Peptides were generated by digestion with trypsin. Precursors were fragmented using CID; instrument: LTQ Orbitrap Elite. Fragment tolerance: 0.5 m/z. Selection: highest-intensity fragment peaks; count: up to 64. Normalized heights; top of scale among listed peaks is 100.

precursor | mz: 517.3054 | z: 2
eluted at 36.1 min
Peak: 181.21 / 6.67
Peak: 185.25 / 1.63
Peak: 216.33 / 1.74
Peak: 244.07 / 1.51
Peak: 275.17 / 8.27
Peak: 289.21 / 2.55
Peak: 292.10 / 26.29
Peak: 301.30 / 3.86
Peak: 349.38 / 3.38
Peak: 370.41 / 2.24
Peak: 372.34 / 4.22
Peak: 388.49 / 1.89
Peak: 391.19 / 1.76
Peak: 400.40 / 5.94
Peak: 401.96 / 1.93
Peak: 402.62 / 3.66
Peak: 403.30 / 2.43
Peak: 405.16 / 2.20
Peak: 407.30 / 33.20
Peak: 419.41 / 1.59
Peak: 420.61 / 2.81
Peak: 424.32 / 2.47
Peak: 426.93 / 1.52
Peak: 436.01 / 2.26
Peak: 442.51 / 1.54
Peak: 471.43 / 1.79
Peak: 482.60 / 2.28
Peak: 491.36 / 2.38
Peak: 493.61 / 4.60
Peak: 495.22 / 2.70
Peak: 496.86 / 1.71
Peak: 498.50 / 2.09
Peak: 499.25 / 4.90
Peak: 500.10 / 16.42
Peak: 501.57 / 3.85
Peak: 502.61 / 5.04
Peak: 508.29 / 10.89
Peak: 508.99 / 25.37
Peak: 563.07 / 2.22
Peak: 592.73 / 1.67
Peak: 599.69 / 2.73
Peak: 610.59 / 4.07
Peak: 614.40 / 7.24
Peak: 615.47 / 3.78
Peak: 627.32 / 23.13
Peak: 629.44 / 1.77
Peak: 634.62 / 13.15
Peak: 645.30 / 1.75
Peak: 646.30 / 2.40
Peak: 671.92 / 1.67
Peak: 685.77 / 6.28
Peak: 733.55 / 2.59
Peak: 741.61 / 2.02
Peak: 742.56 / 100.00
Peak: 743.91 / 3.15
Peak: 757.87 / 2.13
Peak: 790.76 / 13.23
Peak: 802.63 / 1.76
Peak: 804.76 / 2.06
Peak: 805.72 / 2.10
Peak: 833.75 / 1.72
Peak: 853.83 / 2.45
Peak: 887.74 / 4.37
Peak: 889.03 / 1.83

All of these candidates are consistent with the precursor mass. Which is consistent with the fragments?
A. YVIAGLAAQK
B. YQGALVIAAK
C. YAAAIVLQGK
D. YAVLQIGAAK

Option B: YQGALVIAAK. b and y ions matched: 3 for A, 11 for B, 3 for C and 4 for D.

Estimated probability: 99%
Ions assigned: {"y8": 742.56, "b2": 292.10, "parent-H2O^2+": 508.29, "b2-NH3": 275.17, "y7": 685.77, "b9": 887.74, "y5": 501.57, "y4": 402.62, "b3": 349.38, "b4-NH3": 403.30}